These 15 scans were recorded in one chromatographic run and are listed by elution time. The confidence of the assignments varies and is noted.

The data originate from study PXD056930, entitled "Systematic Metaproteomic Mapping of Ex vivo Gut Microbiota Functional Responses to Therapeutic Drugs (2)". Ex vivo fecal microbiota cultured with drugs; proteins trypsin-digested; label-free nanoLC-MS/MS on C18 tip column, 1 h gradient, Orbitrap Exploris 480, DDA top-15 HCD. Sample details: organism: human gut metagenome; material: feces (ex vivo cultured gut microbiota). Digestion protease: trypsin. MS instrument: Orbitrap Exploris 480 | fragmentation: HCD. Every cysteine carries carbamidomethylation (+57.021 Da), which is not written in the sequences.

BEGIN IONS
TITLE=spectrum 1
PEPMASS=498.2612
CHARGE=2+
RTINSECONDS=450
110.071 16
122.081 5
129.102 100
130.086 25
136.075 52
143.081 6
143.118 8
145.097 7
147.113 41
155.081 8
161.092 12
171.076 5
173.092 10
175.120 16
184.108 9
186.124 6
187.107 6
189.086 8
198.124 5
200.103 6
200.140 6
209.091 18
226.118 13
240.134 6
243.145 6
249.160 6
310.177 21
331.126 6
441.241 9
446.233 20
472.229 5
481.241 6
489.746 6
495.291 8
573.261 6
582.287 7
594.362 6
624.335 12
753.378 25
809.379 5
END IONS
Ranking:
* NKESNIYK - probable, 95%
Fragment assignments:
- y1-18, 129.102
- y1-17, 130.086
- imm Y, 136.075
- y1, 147.113
- b2-17, 226.118
- b2, 243.145
- y2, 310.177
- internal ESN, 331.126
- y7(2+), 441.241
- prec-17(2+), 489.746
- b5, 573.261
- y5, 624.335
- y6, 753.378

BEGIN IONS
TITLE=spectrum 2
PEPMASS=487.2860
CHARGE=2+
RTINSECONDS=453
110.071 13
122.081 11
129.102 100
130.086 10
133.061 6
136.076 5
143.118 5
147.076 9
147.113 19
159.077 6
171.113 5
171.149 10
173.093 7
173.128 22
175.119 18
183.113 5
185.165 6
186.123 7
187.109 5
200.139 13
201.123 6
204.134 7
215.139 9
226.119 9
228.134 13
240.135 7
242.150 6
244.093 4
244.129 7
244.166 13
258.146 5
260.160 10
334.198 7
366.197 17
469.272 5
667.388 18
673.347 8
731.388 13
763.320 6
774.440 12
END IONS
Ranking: unidentified

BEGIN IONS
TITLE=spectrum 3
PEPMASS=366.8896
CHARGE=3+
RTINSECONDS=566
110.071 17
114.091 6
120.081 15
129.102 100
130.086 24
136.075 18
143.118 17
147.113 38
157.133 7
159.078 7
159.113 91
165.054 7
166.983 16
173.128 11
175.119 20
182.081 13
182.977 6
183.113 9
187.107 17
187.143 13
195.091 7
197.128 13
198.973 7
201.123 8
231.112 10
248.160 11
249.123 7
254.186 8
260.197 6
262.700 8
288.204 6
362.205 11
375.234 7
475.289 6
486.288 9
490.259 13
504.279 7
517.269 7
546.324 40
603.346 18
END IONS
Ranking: none found

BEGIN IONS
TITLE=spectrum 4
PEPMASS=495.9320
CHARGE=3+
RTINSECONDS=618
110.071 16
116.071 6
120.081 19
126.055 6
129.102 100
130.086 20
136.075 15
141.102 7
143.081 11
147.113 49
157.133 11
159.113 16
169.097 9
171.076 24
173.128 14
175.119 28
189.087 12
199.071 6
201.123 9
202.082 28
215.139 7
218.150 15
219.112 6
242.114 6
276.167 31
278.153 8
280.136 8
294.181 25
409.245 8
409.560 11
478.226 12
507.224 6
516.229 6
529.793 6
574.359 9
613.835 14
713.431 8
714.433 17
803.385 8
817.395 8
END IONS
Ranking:
* STAPALKECPQKR - probable, 85%
Fragment assignments:
- b2-18, 171.076
- y1, 175.119
- b2, 189.087
- b3-18, 242.114
- y10(3+), 409.560
- y8(2+), 529.793
- y10(2+), 613.835
- y6, 817.395

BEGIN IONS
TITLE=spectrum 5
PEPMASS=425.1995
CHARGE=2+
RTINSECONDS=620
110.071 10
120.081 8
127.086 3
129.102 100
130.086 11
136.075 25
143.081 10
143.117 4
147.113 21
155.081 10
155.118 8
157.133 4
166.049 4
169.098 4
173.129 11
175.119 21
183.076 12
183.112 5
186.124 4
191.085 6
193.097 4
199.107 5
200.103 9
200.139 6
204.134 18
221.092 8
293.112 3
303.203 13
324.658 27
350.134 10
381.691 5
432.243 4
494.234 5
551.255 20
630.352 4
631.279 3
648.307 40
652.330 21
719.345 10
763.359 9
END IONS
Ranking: no peptide assigned

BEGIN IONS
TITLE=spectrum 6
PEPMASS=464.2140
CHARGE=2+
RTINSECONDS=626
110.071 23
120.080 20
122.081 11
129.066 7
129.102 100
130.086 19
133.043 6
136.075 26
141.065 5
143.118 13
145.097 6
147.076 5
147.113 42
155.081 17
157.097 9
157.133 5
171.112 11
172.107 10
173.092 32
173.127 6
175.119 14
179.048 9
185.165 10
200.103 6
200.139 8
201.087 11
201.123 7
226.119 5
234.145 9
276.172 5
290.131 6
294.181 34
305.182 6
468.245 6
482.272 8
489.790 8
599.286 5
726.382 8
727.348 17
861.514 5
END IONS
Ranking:
* AEGAMYASK - probable, 95%
Fragment assignments:
- y1-18, 129.102
- y1-17, 130.086
- imm Y, 136.075
- y1, 147.113
- a2, 173.092
- b2, 201.087
- y2, 234.145
- y3, 305.182
- y4, 468.245
- y5, 599.286
- y7, 727.348

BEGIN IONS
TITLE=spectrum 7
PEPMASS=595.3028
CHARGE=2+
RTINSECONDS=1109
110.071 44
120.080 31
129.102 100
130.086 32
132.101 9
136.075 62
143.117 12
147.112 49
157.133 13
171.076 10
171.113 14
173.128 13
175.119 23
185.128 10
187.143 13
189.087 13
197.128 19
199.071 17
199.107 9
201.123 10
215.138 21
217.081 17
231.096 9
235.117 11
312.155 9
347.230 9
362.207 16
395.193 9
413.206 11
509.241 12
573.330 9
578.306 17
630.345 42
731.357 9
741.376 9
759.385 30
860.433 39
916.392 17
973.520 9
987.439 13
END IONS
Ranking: unassigned

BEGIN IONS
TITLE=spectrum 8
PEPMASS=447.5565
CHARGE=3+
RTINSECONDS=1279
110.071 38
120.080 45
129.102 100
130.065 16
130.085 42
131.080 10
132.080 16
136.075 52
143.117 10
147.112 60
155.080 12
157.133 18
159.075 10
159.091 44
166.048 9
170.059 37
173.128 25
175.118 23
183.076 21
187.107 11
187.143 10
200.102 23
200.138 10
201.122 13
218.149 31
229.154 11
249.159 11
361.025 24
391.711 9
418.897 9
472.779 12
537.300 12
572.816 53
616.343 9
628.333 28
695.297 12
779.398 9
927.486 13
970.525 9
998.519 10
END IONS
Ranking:
* WSDGLHQAVEAK - probable, 85%
Fragment assignments:
- imm H, 110.071
- y1-18, 129.102
- y1-17, 130.085
- y1, 147.112
- imm W, 159.091
- y2-18, 200.138
- y2-17, 201.122
- y2, 218.149
- y7(2+), 391.711
- y6-17, 628.333

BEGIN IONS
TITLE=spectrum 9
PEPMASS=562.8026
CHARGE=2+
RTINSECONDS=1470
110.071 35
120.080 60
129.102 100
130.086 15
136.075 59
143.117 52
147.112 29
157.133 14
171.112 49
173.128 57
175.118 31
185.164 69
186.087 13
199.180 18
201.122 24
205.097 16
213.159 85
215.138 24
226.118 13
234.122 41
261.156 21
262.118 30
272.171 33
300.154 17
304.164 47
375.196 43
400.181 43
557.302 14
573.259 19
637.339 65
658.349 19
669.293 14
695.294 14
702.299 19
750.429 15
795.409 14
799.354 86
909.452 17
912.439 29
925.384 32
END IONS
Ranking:
* IVLPEGDEPR - probable, 95%
Fragment assignments:
- y1, 175.118
- a2, 185.164
- b2, 213.159
- y2, 272.171
- y7(2+), 400.181
- y5, 573.259
- y6, 702.299
- y7, 799.354
- y8, 912.439

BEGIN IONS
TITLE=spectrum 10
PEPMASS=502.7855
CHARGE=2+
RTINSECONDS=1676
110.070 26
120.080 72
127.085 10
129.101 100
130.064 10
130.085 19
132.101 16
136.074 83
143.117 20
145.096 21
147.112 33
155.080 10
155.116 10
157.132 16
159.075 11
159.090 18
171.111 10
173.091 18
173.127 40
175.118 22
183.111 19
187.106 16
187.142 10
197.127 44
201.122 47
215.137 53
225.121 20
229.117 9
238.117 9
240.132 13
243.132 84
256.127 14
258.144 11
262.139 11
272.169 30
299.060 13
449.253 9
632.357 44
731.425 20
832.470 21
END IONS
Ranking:
* ATTVGSLLDK - probable, 95%
Fragment assignments:
- y1-18, 129.101
- y1-17, 130.085
- a2, 145.096
- y1, 147.112
- b2-18, 155.080
- b2, 173.091
- b3-18, 256.127
- y2, 262.139
- y6, 632.357
- y7, 731.425
- y8, 832.470

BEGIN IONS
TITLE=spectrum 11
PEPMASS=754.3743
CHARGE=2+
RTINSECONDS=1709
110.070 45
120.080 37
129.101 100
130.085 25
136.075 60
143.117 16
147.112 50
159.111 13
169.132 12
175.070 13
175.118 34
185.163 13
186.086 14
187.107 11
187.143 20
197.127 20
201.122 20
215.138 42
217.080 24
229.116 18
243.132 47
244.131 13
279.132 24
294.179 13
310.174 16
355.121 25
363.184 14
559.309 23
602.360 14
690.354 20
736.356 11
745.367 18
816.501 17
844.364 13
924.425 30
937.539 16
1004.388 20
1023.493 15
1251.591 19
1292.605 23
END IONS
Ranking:
* QQDLVDYSPVSEK - likely, 80%
Fragment assignments:
- y1-18, 129.101
- y1-17, 130.085
- imm Y, 136.075
- y1, 147.112
- b3-17, 355.121
- y3, 363.184
- y5, 559.309
- y8, 924.425
- y9, 1023.493
- y11, 1251.591

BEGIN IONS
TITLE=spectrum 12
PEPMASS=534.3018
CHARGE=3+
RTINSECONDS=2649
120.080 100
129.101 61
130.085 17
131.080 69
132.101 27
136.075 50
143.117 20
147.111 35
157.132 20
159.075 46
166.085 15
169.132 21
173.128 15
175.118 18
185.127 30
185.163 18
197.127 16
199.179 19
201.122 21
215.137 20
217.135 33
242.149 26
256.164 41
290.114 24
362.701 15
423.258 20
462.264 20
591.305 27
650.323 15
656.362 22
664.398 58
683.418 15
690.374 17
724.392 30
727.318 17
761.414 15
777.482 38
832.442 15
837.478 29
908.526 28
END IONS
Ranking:
* IKDDAIIAAVELSSR - probable, 90%
Fragment assignments:
- y1, 175.118
- y4, 462.264
- y5, 591.305
- b6, 656.362
- y6, 690.374
- y7, 761.414
- y8, 832.442

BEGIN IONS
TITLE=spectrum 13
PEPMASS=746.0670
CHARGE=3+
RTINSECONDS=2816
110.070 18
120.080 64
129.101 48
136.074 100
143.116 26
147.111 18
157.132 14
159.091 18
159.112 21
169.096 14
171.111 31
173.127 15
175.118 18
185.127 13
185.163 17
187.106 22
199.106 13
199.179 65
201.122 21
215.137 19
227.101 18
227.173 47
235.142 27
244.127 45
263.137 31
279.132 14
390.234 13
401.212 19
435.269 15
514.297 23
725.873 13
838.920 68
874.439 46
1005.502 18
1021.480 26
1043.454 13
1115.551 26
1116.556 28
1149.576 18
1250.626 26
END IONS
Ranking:
* LLYVAPESLTKEENVDFLR - possible, 50%
* LLYVAPESLTKDENVEFLR - possible, 50%
Fragment assignments (first sequence):
- imm F, 120.080
- imm Y, 136.074
- internal VA-28, 143.116
- internal AP, 169.096
- internal VA, 171.111
- internal SL-28, 173.127
- y1, 175.118
- internal PE-28, 199.106
- a2, 199.179
- internal SL, 201.122
- internal LT, 215.137
- internal PE, 227.101
- b2, 227.173
- internal YV-28, 235.142
- internal YV, 263.137
- b3, 390.234
- y3, 435.269
- y12(2+), 725.873
- y14(2+), 838.920
- y15(2+), 874.439
- y17(2+), 1005.502
- y8, 1021.480
- y9, 1149.576
- y10, 1250.626

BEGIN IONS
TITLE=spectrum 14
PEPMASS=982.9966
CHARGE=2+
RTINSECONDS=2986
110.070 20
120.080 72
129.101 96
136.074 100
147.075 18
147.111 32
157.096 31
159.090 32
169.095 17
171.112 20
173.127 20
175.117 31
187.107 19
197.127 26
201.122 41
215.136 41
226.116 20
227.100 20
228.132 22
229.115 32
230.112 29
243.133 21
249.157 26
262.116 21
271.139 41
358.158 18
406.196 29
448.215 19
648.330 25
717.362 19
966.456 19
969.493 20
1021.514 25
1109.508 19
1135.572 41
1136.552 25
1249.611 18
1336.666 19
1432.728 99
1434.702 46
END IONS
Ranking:
* GVNFDPSINGGEEITLFR - likely, 75%
Fragment assignments:
- imm F, 120.080
- a2, 129.101
- b2, 157.096
- y1, 175.117
- b3, 271.139
- y9, 1021.514
- y10, 1135.572
- y13, 1432.728

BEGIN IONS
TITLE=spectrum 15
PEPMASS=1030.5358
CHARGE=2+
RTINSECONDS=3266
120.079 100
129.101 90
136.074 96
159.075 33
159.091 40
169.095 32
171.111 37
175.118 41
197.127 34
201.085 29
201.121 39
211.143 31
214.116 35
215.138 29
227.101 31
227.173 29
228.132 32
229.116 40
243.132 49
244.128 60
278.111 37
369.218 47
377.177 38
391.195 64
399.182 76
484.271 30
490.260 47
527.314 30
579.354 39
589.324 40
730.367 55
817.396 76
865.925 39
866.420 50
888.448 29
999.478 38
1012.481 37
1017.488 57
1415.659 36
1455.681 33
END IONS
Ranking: unknown